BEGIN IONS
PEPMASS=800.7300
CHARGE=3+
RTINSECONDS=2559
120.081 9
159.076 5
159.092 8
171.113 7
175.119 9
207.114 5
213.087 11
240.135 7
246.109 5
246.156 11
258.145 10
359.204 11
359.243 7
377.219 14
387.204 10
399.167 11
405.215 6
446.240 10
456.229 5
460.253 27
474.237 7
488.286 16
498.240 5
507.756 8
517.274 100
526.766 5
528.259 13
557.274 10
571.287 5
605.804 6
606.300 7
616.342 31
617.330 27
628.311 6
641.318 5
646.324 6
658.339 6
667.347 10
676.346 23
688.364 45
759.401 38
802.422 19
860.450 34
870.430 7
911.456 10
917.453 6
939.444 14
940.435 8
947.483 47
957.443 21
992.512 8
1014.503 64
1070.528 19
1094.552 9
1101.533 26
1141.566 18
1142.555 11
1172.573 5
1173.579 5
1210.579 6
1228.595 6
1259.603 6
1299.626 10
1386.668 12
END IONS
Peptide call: (pyro)-QYPRPSSGTLASASPDWVGPSTR, probability 90%
Mods: cyclisation to pyroglutamate on the N-terminus | Intensity explained: 50% | Cleavages seen: 13 of 22 | Protein: Disabled homolog 2-interacting protein (DAB2IP, Q5VWQ8) | Location: 944-966 | Neutral mass: 2399.168 Da | Residues the ladder does not order: Q1-R4, P5-T9, P20-T22
Peak labels:
159.076,int. GT
159.092,immonium W
175.119,y1
213.087,int. PD
246.109,int. SGT
399.167,int. PDW
460.253,y4
498.240,int. PDWV
507.756,y9²⁺
517.274,y5
526.766,b10-H2O²⁺
528.259,b4
571.287,b11²⁺
616.342,y6
641.318,b13-H2O²⁺
802.422,y7
917.453,y8
957.443,b9
1014.503,y9
1070.528,b10
1101.533,y10
1141.566,b11
1172.573,y11
1173.579,y11 isotope
1210.579,b12-H2O
1228.595,b12
1259.603,y12
1299.626,b13
1386.668,b14

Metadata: Organism of origin: Homo sapiens. Dissociation method: HCD.